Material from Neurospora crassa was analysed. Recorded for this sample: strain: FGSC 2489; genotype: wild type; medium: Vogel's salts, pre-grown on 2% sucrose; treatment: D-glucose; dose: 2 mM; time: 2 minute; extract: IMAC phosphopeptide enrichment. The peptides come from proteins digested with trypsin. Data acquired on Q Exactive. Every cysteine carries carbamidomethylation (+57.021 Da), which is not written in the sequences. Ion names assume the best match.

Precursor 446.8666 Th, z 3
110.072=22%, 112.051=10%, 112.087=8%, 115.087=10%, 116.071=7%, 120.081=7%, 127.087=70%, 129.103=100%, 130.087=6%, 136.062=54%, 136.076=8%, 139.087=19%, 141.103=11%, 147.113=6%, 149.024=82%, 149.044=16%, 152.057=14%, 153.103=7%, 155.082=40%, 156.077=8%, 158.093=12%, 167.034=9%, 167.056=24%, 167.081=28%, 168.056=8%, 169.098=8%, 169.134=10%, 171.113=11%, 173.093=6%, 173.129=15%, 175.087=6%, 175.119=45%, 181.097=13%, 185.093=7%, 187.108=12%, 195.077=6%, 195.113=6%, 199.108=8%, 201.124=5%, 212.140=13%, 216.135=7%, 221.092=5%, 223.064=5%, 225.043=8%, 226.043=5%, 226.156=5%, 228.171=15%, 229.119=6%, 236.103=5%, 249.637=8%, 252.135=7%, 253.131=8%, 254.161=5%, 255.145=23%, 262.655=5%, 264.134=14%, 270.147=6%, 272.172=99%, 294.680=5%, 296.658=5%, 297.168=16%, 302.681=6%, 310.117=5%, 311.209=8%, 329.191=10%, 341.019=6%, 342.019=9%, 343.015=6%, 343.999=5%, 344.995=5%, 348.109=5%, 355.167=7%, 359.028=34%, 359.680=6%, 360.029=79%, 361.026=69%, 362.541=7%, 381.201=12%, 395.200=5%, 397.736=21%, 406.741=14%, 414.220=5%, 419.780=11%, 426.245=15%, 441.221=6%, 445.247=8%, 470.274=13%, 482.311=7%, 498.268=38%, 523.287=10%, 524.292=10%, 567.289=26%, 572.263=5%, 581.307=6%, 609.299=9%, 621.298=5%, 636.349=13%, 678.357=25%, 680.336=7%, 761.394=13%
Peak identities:
112.087	imm(R-NH3)
127.087	a2
155.082	b2
158.093	y1-NH3
175.119	y1
226.156	a3
249.637	y4++
254.161	y2-H2O
255.145	y2-NH3
272.172	y2
498.268	y4
581.307	y5-H3PO4
678.357	y6-H3PO4
Call: GPVKT[Phospho]PT[Phospho]PEPR
Confidence: 99%
Alternative assignments: -
PTMs: phosphorylation on T5 and phosphorylation on T7
Monoisotopic mass: 1337.5782 Da
Explained intensity: 24%
Bond coverage: 4 of 10
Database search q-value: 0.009
From protein: DUF4045 domain-containing protein (NCU00219, Q7RXK8)
Location: 1248-1258
Species: Neurospora crassa